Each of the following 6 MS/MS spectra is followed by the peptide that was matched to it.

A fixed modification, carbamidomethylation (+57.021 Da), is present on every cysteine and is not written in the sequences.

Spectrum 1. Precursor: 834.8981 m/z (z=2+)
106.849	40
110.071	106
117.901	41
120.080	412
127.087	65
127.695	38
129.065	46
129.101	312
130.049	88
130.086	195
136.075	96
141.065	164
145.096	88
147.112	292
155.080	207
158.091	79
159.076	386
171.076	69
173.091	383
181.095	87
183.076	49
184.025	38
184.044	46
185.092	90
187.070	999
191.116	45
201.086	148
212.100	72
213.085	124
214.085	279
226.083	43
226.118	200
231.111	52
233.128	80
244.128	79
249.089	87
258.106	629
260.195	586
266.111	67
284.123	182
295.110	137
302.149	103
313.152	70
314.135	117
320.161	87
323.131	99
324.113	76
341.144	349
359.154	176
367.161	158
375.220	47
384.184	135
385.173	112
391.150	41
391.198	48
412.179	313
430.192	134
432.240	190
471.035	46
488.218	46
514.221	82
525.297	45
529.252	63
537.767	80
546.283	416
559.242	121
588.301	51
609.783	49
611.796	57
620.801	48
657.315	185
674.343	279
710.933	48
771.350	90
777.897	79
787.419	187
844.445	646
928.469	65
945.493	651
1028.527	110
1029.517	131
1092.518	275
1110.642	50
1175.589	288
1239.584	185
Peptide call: GEATAFM(ox)TGIQNGDLK
Certainty: 0.99
Runners-up: none in contention
Chemical formula: C70H113N19O26S | Calculated mass: 1667.7825 Da | Backbone bonds with an ion: 14 of 15 | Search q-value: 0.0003
Labelled peaks: 120.080 immonium F | 129.101 y1-H2O | 130.086 y1-NH3 | 145.096 internal AT-CO | 147.112 y1 | 155.080 internal AT-H2O | 159.076 a2 | 173.091 internal AT | 183.076 internal EA-H2O | 187.070 b2 | 201.086 internal EA | 226.118 internal ATA-H2O | 244.128 internal ATA | 249.089 internal M(ox)T | 258.106 b3 | 260.195 y2 | 295.110 internal FM(ox) | 341.144 b4-H2O | 359.154 b4 | 375.220 y3 | 412.179 b5-H2O | 430.192 b5 | 432.240 y4 | 529.252 y5-NH3 | 537.767 y10-H2O++ | 546.283 y5 | 559.242 b6-H2O | 611.796 y11-NH3++ | 657.315 y6-NH3 | 674.343 y6 | 787.419 y7 | 844.445 y8 | 928.469 y9-NH3 | 945.493 y9 | 1028.527 y10-CH4SO | 1092.518 y10 | 1175.589 y11-CH4SO | 1239.584 y11

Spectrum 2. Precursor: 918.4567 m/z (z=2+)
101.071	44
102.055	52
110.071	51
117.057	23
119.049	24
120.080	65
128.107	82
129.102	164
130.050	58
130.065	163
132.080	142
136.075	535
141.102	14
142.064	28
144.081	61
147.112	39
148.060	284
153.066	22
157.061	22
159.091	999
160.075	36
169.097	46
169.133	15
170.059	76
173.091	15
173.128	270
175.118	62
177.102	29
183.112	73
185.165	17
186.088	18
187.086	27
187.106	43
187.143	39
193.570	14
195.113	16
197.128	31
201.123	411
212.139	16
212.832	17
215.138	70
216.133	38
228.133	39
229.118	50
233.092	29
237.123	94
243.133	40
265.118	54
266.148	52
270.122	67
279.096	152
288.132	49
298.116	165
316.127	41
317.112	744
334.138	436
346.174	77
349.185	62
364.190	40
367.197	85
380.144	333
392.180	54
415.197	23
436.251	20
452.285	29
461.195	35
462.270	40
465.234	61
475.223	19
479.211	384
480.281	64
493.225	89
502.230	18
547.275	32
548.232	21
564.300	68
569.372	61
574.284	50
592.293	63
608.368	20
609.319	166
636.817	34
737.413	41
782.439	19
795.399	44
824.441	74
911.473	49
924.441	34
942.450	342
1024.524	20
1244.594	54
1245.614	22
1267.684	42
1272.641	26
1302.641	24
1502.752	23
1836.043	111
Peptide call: VTYDISSKPPATIEWE
Certainty: 0.90
Runners-up: none in contention
Chemical formula: C84H126N18O28 | Calculated mass: 1834.8989 Da | Backbone bonds with an ion: 7 of 15 | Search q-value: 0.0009
Labelled peaks: 102.055 immonium E | 130.050 y1-H2O | 136.075 immonium Y | 141.102 internal PA-CO | 148.060 y1 | 159.091 immonium W | 169.097 internal PA | 173.091 internal AT | 173.128 a2 | 183.112 b2-H2O | 187.143 internal TI-CO | 195.113 internal PP | 197.128 internal TI-H2O | 201.123 b2 | 215.138 internal TI | 216.133 internal SK | 229.118 internal DI | 237.123 internal TY-CO | 243.133 internal IE | 265.118 internal TY | 266.148 internal PPA | 279.096 internal YD | 316.127 y2-H2O | 334.138 y2 | 346.174 b3-H2O | 364.190 b3 | 367.197 internal PPAT | 380.144 internal TYD | 392.180 internal YDI | 461.195 b4-H2O | 479.211 b4 | 480.281 internal PPATI | 493.225 internal TYDI | 564.300 a5 | 574.284 b5-H2O | 592.293 b5 | 609.319 internal PPATIE | 924.441 y8-H2O | 942.450 y8 | 1244.594 y11 | 1502.752 b14

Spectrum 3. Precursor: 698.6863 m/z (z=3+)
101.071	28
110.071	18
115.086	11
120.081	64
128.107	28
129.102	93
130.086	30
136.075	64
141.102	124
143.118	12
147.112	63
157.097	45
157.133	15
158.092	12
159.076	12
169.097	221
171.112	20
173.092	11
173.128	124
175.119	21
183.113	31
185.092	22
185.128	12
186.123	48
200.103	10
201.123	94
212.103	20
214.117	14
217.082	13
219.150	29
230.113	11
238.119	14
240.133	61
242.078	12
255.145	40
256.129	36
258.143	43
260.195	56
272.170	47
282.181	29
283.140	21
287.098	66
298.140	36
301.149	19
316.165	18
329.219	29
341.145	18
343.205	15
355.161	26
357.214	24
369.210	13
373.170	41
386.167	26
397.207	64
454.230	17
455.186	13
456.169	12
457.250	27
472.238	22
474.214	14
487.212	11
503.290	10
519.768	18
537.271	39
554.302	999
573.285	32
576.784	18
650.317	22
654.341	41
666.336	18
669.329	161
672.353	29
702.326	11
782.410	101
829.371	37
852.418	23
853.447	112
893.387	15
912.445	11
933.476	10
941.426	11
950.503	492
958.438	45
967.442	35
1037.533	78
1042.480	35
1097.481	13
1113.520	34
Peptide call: VTGVDTVDGNVSPAIDPNAPR
Certainty: 0.99
Runners-up: none in contention
Chemical formula: C88H144N26O33 | Calculated mass: 2093.0389 Da | Backbone bonds with an ion: 18 of 20 | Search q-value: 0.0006
Labelled peaks: 129.102 internal GV-CO | 141.102 internal PA-CO | 157.097 internal GV | 157.133 internal AI-CO | 158.092 y1-NH3 | 159.076 internal TG | 169.097 internal PA | 173.128 a2 | 175.119 y1 | 183.113 b2-H2O | 185.092 internal SP | 185.128 internal AI | 186.123 internal NV-CO | 201.123 b2 | 212.103 internal PN | 214.117 internal NV | 217.082 internal DT | 238.119 internal SPA-H2O | 240.133 b3-H2O | 255.145 y2-NH3 | 256.129 internal SPA | 258.143 b3 | 272.170 y2 | 282.181 internal PAI | 283.140 internal PNA | 287.098 internal DGN | 301.149 internal NVS | 329.219 a4 | 343.205 y3 | 357.214 b4 | 369.210 internal SPAI | 373.170 internal TGVD | 386.167 internal VDGN | 397.207 internal PAID | 454.230 b5-H2O | 457.250 y4 | 472.238 b5 | 537.271 y5-NH3 | 554.302 y5 | 573.285 b6 | 654.341 y13++ | 669.329 y6 | 672.353 b7 | 782.410 y7 | 853.447 y8 | 933.476 y9-NH3 | 941.426 b10-NH3 | 950.503 y9 | 958.438 b10 | 1037.533 y10

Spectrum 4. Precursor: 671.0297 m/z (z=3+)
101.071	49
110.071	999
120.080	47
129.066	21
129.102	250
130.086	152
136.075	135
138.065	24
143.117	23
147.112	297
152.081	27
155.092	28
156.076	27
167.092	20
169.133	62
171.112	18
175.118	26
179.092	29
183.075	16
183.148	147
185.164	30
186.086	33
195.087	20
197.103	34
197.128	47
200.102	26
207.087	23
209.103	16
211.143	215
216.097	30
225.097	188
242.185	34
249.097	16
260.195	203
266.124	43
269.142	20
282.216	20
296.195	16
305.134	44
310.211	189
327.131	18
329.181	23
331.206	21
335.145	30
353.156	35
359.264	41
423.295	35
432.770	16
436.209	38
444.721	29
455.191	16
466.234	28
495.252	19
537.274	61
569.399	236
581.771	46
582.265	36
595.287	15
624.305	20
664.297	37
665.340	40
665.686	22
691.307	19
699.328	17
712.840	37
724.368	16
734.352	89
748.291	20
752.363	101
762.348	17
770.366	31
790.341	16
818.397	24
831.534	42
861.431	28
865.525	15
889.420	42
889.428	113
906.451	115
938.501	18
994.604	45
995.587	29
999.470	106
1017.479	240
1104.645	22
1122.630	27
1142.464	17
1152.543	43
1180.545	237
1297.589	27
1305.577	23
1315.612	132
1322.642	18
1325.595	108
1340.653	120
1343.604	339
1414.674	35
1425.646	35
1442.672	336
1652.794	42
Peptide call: HSQLASQHQYYVPLVLK
Certainty: 0.99
Runners-up: none in contention
Chemical formula: C93H143N25O25 | Calculated mass: 2010.0687 Da | Backbone bonds with an ion: 15 of 16 | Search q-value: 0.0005
Labelled peaks: 101.071 immonium Q | 110.071 immonium H | 129.102 y1-H2O | 130.086 y1-NH3 | 136.075 immonium Y | 147.112 y1 | 169.133 internal VP-CO | 183.148 internal PL-CO | 197.103 a2 | 197.128 internal VP | 207.087 b2-H2O | 211.143 internal PL | 216.097 internal SQ | 225.097 b2 | 242.185 y2-H2O | 260.195 y2 | 266.124 internal QH | 269.142 b5++ | 310.211 internal VPL | 327.131 internal YY | 329.181 internal SQL | 335.145 b3-H2O | 353.156 b3 | 359.264 y3 | 423.295 internal PLVL | 436.209 b8-H2O++ | 455.191 internal QYY | 466.234 b4 | 537.274 b5 | 569.399 y5 | 581.771 b10-H2O++ | 582.265 b10-NH3++ | 624.305 b6 | 712.840 b12-H2O++ | 724.368 a7 | 734.352 b7-H2O | 752.363 b7 | 770.366 b13++ | 818.397 b14-NH3++ | 831.534 y7 | 861.431 a8 | 889.428 b8 | 999.470 b9-H2O | 1017.479 b9 | 1152.543 a10 | 1180.545 b10 | 1315.612 a11 | 1325.595 b11-H2O | 1343.604 b11 | 1414.674 a12 | 1425.646 b12-NH3 | 1442.672 b12

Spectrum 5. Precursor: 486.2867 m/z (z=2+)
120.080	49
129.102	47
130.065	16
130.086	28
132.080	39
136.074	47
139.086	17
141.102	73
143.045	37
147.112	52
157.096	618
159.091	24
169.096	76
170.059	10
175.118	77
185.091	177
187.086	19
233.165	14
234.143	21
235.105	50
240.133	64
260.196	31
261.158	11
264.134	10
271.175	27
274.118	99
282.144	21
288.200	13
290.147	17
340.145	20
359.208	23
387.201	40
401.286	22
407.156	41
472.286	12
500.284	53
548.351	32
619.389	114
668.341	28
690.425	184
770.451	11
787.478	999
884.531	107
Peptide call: SPPAAFLIR
Certainty: 0.99
Runners-up: none in contention
Chemical formula: C46H74N12O11 | Calculated mass: 970.5600 Da | Backbone bonds with an ion: 8 of 8 | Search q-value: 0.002
Labelled peaks: 120.080 immonium F | 141.102 internal PA-CO | 157.096 a2 | 169.096 internal PA | 175.118 y1 | 185.091 b2 | 233.165 internal FL-CO | 240.133 internal PAA | 261.158 internal FL | 264.134 b3-H2O | 271.175 y2-NH3 | 282.144 b3 | 288.200 y2 | 290.147 internal AAF | 387.201 internal PAAF | 401.286 y3 | 500.284 internal PAAFL | 548.351 y4 | 619.389 y5 | 690.425 y6 | 770.451 y7-NH3 | 787.478 y7 | 884.531 y8

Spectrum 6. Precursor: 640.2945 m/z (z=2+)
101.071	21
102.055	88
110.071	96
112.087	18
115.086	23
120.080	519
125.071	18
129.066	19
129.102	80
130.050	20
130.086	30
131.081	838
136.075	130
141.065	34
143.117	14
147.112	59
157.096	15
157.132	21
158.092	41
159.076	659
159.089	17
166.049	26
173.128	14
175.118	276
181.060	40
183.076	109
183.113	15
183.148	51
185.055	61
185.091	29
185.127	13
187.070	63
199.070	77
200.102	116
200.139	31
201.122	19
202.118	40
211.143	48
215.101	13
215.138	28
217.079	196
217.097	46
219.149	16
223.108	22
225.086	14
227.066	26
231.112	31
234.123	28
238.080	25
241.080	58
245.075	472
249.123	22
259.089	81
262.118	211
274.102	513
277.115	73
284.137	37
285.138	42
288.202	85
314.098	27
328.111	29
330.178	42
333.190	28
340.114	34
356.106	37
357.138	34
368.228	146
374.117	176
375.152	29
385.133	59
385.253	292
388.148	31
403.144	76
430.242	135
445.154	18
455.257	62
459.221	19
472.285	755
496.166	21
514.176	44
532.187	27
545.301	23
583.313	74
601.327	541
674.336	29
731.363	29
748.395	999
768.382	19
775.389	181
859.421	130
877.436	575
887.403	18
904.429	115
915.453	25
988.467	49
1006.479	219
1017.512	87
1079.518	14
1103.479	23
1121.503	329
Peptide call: SADEEFESPLR
Certainty: 0.99
Runners-up: none in contention
Chemical formula: C54H82N14O22 | Calculated mass: 1278.5728 Da | Backbone bonds with an ion: 9 of 10 | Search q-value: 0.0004
Labelled peaks: 102.055 immonium E | 112.087 immonium R-NH3 | 120.080 immonium F | 131.081 a2 | 141.065 b2-H2O | 157.096 internal SP-CO | 158.092 y1-NH3 | 159.076 b2 | 175.118 y1 | 183.148 internal PL-CO | 185.091 internal SP | 187.070 internal AD | 199.070 internal ES-H2O | 211.143 internal PL | 217.079 internal ES | 227.066 internal DE-H2O | 241.080 internal EE-H2O | 245.075 internal DE | 249.123 internal EF-CO | 259.089 internal EE | 274.102 b3 | 277.115 internal EF | 288.202 y2 | 356.106 internal DEE-H2O | 368.228 y3-NH3 | 374.117 internal DEE | 375.152 a4 | 385.133 b4-H2O | 385.253 y3 | 403.144 b4 | 445.154 internal ADEE | 455.257 y4-NH3 | 472.285 y4 | 514.176 b5-H2O | 532.187 b5 | 583.313 y5-H2O | 601.327 y5 | 731.363 y6-NH3 | 748.395 y6 | 859.421 y7-H2O | 877.436 y7 | 988.467 y8-H2O | 1006.479 y8 | 1121.503 y9

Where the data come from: The protein sample was treated with trypsin for digestion. Acquisition instrument: Q Exactive. Processing: isotope clusters collapsed and converted to charge 1; other peaks left as measured.